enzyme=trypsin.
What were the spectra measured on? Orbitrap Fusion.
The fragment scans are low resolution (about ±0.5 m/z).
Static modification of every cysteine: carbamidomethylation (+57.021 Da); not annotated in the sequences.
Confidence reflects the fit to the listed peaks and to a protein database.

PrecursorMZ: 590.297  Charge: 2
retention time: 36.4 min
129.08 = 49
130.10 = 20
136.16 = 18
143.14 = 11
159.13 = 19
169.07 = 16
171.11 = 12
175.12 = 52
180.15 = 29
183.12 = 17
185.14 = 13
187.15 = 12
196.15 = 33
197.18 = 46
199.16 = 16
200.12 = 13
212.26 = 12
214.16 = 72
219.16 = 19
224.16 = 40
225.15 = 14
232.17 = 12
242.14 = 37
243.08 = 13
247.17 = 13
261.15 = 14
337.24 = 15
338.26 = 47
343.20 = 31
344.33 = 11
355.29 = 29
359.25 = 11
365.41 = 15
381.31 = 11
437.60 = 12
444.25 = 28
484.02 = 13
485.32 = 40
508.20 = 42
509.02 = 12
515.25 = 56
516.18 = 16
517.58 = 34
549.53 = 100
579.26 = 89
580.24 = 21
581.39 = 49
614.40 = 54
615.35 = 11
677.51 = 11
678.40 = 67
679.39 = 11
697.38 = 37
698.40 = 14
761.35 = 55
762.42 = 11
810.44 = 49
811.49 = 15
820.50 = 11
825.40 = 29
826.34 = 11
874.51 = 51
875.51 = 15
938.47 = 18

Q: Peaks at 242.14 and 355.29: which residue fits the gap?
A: The match is leucine or isoleucine (L/I): gap 113.15, residue mass 113.08.

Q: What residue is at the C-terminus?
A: R (arginine).

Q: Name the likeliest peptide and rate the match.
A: QLLM(+15.99)VAGM(+15.99)ER, probability 99%

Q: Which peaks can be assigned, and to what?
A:
y5 579.26
a2 214.16
y6 678.40
y1 175.12
p-H2O^2 581.39
b3-NH3 338.26
y4 508.20
b2-H2O 224.16
b4-NH3 485.32
b2 242.14
y7 825.40
b3 355.29
y5 M+1 580.24
y8 938.47
b3-H2O 337.24
y4 M+1 509.02
y7 M+1 826.34
y6 M+1 679.39

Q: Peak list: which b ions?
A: b2 and b3.